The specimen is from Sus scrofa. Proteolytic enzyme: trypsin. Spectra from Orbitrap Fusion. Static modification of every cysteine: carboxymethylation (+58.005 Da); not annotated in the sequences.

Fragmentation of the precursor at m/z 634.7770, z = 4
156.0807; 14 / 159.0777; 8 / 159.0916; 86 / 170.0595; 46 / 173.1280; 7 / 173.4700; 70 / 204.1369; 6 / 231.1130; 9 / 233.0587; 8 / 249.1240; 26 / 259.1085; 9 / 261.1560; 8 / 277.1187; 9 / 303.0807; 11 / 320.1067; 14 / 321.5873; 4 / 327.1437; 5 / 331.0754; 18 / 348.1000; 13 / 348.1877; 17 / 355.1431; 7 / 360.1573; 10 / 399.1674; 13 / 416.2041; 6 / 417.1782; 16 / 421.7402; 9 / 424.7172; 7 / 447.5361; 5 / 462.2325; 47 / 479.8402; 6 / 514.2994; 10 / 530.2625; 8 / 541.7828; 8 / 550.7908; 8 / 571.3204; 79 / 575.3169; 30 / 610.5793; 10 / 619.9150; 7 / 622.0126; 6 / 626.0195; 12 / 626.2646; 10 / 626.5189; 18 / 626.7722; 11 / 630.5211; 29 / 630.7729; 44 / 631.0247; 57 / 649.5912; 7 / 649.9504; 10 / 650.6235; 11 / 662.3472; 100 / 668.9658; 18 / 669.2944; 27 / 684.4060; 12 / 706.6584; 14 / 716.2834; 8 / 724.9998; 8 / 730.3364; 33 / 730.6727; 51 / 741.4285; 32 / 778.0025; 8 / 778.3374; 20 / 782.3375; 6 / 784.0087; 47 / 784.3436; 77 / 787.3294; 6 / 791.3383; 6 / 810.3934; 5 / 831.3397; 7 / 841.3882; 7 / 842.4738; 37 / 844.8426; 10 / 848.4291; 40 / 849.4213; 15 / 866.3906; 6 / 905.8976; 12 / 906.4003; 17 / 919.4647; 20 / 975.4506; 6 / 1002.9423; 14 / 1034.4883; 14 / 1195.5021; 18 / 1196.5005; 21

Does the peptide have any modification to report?
No, none to report.

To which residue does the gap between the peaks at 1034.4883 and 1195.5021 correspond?
The gap is 161.0138, which matches cysteine (C) with carboxymethylation, residue mass 161.0147.

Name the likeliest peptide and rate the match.
WCAIGHEETQKCDAWSINSGGK, 99%

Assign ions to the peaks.
imm(W) 159.0916
y2 204.1369
y3 261.1560
a2 320.1067
b2 348.1000
y4 348.1877
y8-NH3^2+ 416.2041
y8^2+ 424.7172
y5 462.2325
y6 575.3169
precursor-NH3^4+ 630.5211
precursor-NH3^4+ isotope 630.7729
precursor-NH3^4+ 2nd isotope 631.0247
y17^3+ 649.9504
y7 662.3472
y18^3+ 668.9658
y18^3+ isotope 669.2944
y19^3+ 706.6584
y20^3+ 730.3364
y20^3+ isotope 730.6727
b20^3+ 778.3374
y21^3+ 784.0087
y21^3+ isotope 784.3436
y15^2+ 841.3882
b14^2+ 844.8426
y8 848.4291
y16^2+ 905.8976
y16^2+ isotope 906.4003
y9 919.4647
y18^2+ 1002.9423
y10 1034.4883
y11 1195.5021
y11 isotope 1196.5005